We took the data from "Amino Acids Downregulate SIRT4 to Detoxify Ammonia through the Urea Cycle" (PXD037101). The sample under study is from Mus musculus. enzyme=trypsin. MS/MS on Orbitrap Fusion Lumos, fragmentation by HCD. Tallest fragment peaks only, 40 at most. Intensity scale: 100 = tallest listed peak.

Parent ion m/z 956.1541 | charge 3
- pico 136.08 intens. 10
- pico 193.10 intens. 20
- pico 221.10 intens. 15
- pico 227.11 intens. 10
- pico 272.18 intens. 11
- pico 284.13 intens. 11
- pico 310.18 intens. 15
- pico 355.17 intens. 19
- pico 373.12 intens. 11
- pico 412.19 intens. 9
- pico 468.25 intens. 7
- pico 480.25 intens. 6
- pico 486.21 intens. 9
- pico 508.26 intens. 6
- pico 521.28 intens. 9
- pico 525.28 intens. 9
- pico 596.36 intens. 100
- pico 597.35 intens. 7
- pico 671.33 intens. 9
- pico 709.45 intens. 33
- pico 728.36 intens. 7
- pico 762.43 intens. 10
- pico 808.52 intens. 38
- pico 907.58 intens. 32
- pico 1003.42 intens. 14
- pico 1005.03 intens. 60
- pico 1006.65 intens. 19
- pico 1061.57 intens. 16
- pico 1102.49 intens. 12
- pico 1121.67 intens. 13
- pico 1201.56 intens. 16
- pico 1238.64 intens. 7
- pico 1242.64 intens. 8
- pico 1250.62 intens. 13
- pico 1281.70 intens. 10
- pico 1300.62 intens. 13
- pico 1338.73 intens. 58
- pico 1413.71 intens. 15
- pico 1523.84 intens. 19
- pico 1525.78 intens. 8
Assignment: GYLGPEQLPDC[+57.0215]LK[+57.0215]GC[+57.0215]DVVVIPAGVPR (0.90)
Modifications: carbamidomethylation on C11, carbamidomethylation on K13 and carbamidomethylation on C15
Elemental formula: C126H204N34O38S2
Error: -3.9 ppm
Matched intensity: 74%
Cleavages seen: 14 of 25
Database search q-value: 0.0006
Protein: Malate dehydrogenase, mitochondrial (Mdh2, P08249)
Position in protein: 79-104
Species: Mus musculus
Measured neutral mass: 2865.440 Da
Fragment assignments:
- pico 136.08 intens. 10 imm. Y
- pico 193.10 intens. 20 a2
- pico 221.10 intens. 15 b2
- pico 227.11 intens. 10 int. PE
- pico 272.18 intens. 11 y2
- pico 284.13 intens. 11 int. GPE
- pico 310.18 intens. 15 n/a
- pico 355.17 intens. 19 int. PEQ
- pico 373.12 intens. 11 int. PDC[+57.0215]
- pico 412.19 intens. 9 n/a
- pico 468.25 intens. 7 int. PEQL
- pico 480.25 intens. 6 n/a
- pico 486.21 intens. 9 n/a
- pico 508.26 intens. 6 n/a
- pico 521.28 intens. 9 n/a
- pico 525.28 intens. 9 n/a
- pico 596.36 intens. 100 y6
- pico 597.35 intens. 7 n/a
- pico 671.33 intens. 9 n/a
- pico 709.45 intens. 33 y7
- pico 728.36 intens. 7 n/a
- pico 762.43 intens. 10 y14^2+
- pico 808.52 intens. 38 y8
- pico 907.58 intens. 32 y9
- pico 1003.42 intens. 14 n/a
- pico 1005.03 intens. 60 y18^2+
- pico 1006.65 intens. 19 y10
- pico 1061.57 intens. 16 y19^2+
- pico 1102.49 intens. 12 n/a
- pico 1121.67 intens. 13 y11
- pico 1201.56 intens. 16 n/a
- pico 1238.64 intens. 7 y22^2+
- pico 1242.64 intens. 8 n/a
- pico 1250.62 intens. 13 n/a
- pico 1281.70 intens. 10 y12
- pico 1300.62 intens. 13 n/a
- pico 1338.73 intens. 58 y13
- pico 1413.71 intens. 15 n/a
- pico 1523.84 intens. 19 y14
- pico 1525.78 intens. 8 n/a